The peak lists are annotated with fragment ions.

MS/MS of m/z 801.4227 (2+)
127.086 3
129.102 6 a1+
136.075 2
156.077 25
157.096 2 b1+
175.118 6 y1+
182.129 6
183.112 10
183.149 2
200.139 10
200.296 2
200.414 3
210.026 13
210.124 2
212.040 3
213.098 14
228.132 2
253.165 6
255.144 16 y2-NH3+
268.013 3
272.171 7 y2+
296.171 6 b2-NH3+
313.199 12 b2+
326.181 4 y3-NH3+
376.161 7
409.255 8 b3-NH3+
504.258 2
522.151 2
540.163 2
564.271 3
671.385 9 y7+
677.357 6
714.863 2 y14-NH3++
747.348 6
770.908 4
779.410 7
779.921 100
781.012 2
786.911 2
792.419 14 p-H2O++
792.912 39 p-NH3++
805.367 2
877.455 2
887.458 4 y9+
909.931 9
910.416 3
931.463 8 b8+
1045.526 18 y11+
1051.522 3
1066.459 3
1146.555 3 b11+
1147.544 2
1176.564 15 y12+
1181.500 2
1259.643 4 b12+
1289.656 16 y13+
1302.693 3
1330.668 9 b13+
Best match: [+43.0058]-LRIMGTSEASGLAPR
ID confidence: 90%
Lower-ranked matches: nothing close
PTMs: carbamylation on the N-terminus; Chemical formula: C66H116N22O22S; Precursor mass error: -2.9 ppm; Matched intensity: 43%

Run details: The material is from Arabidopsis thaliana. The protease used was trypsin. The spectra were recorded on Q Exactive Plus.